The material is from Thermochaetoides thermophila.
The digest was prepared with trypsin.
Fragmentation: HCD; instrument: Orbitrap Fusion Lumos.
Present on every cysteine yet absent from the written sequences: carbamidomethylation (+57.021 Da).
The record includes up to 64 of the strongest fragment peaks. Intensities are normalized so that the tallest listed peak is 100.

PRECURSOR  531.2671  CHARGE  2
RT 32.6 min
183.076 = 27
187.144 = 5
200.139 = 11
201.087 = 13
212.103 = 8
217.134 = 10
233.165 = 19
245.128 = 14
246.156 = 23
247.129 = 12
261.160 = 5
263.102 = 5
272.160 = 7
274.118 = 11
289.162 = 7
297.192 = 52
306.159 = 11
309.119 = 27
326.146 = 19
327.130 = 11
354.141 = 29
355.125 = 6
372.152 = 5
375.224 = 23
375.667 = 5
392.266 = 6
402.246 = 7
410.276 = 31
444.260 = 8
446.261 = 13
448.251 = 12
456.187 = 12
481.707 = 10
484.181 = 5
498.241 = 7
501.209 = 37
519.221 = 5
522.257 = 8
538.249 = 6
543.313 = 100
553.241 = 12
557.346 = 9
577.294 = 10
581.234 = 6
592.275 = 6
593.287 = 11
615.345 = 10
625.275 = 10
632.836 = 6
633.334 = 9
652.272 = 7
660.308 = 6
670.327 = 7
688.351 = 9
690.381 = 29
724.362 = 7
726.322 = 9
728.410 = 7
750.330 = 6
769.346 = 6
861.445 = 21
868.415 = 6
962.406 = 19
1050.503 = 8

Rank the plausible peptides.
EAGNFPAKLD
Confidence: very strong
Alternative assignments: nothing close

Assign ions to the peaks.
183.076 = b2-H2O, 201.087 = b2, 247.129 = y2, 272.160 = y5²⁺, 297.192 = PAK internal, 354.141 = b4-H2O, 355.125 = b4-NH3, 372.152 = b4, 375.224 = y3, 410.276 = PAKL internal, 444.260 = FPAK internal, 446.261 = y4, 501.209 = b5-H2O, 519.221 = b5, 522.257 = prec-H2O²⁺, 543.313 = y5, 690.381 = y6, 861.445 = y8